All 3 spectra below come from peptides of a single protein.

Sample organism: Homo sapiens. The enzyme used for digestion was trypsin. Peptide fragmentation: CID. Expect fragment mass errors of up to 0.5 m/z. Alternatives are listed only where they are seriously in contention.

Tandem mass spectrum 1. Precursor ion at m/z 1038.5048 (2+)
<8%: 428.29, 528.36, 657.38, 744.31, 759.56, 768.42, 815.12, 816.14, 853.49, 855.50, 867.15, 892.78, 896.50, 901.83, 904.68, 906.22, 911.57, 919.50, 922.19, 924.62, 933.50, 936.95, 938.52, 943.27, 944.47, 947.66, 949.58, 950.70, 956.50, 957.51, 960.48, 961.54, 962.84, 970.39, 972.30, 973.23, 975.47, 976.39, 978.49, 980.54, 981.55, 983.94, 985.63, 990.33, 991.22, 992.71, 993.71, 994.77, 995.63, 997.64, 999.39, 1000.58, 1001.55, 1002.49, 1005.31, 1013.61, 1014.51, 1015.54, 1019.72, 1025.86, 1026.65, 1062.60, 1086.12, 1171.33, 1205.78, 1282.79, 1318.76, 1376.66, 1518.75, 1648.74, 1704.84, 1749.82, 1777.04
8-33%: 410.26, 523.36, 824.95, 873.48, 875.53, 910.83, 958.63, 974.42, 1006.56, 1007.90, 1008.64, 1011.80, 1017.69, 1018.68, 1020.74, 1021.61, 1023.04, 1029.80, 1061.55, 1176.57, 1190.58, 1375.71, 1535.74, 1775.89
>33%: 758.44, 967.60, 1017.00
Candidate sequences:
#1 (carb)-VLATLC(cam)GQESTDTERAPGK (85%)
Fragment ions: 528.36 -> y5 | 657.38 -> y6 | 873.48 -> y8 | 974.42 -> y9 | 1061.55 -> y10 | 1190.58 -> y11 | 1375.71 -> y13 | 1535.74 -> y14 | 768.42 -> y14^2 | 1648.74 -> y15 | 824.95 -> y15^2 | 1749.82 -> y16 | 875.53 -> y16^2 | 910.83 -> y17^2 | 967.60 -> y18^2 | 428.29 -> b4 | 1015.54 -> b9 | 1704.84 -> b15 | 1775.89 -> b16 | 855.50 -> y8-H2O | 956.50 -> y9-H2O | 1518.75 -> y14-NH3 | 958.63 -> y18-H2O^2 | 410.26 -> b4-H2O | 523.36 -> b5-H2O | 758.44 -> y7 or b7 | 1029.80 -> prec-H2O^2 | 975.47 -> y9+i | 1062.60 -> y10+i | 1376.66 -> y13+i | 1777.04 -> b16+i

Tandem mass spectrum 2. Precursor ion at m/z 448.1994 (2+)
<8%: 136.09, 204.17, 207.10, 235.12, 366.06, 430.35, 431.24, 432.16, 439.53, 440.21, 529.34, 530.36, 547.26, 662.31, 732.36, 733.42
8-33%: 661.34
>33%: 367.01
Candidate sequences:
#1 YANDQER (99%)
Fragment ions: 432.16 -> y3 | 547.26 -> y4 | 661.34 -> y5 | 732.36 -> y6 | 367.01 -> y6^2 | 235.12 -> b2 | 529.34 -> y4-H2O | 207.10 -> a2 | 530.36 -> y4-H2O+i | 662.31 -> y5+i | 733.42 -> y6+i

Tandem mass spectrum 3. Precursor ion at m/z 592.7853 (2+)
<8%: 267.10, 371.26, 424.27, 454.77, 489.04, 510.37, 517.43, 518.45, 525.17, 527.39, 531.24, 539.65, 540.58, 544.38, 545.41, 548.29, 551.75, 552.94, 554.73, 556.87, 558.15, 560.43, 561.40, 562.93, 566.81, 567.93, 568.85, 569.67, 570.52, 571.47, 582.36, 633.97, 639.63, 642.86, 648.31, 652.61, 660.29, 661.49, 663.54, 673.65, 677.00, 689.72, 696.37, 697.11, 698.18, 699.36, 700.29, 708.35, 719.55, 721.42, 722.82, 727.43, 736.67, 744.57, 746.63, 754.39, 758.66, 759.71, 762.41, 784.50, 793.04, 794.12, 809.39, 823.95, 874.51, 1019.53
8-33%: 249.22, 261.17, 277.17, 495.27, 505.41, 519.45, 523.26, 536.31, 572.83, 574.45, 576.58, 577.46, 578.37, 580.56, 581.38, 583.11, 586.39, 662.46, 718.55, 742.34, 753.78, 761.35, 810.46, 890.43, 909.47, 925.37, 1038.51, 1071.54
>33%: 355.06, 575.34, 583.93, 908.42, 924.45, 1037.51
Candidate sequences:
#1 LYFTHFDLE (99%)
Fragment ions: 261.17 -> y2 | 523.26 -> y4 | 660.29 -> y5 | 761.35 -> y6 | 908.42 -> y7 | 1071.54 -> y8 | 536.31 -> y8^2 | 277.17 -> b2 | 424.27 -> b3 | 662.46 -> b5 | 809.39 -> b6 | 924.45 -> b7 | 1037.51 -> b8 | 519.45 -> b8^2 | 890.43 -> y7-H2O | 1019.53 -> b8-H2O | 249.22 -> a2 | 583.93 -> prec-H2O^2 | 663.54 -> b5+i | 762.41 -> y6+i | 909.47 -> y7+i | 925.37 -> b7+i | 1038.51 -> b8+i

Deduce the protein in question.
Mannan-binding lectin serine protease 2 (MASP2, O00187).

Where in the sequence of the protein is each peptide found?
YANDQER (39-45), LYFTHFDLE (59-67), VLATLCGQESTDTERAPGK (85-103).

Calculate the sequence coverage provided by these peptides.
35 of 686 residues, which is 5%.